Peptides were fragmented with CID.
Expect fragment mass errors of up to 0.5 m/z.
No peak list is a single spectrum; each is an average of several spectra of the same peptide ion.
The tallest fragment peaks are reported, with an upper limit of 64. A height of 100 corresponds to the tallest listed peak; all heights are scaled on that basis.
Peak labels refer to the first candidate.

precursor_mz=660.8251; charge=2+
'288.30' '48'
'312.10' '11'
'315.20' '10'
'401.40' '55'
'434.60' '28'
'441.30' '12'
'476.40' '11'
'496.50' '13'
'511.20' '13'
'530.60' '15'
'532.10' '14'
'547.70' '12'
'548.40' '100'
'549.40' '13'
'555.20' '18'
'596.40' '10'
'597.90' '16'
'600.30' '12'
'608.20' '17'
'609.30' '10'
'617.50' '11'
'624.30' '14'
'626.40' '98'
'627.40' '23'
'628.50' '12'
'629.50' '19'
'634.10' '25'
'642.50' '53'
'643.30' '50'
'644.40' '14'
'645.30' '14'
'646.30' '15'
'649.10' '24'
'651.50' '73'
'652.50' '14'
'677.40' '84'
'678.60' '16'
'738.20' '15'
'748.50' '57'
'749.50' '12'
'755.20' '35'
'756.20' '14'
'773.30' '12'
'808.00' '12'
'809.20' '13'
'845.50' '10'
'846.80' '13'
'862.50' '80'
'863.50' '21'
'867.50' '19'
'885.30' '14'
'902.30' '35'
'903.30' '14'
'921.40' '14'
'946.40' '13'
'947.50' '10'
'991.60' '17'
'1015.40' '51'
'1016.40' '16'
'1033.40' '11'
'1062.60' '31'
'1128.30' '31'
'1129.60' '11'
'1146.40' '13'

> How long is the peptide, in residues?
It contains 11 residues.

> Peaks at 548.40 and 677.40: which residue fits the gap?
A residue mass of 129.04, that of glutamate (E), matches the observed gap of 129.00.

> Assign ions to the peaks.
288.30 y2+, 312.10 b3-H2O+, 401.40 y3+, 441.30 b4-H2O+, 496.50 y8++, 548.40 y4+, 549.40 y4+ isotope, 555.20 b5-H2O+, 596.40 y10++, 677.40 y5+, 678.60 y5+ isotope, 748.50 y6+, 749.50 y6+ isotope, 773.30 b7+, 845.50 y7-NH3+, 862.50 y7+, 863.50 y7+ isotope, 991.60 y8+, 1033.40 b9+, 1062.60 y9+, 1129.60 b10-NH3+

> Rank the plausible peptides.
EEAENAEFLLR - 99%

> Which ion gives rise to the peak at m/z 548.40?
m/z 548.40 corresponds to y4+, i.e. the last 4 residues (FLLR), charge 1+.

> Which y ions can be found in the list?
y2, y3, y4, y5, y6, y7, y8, y9 and y10.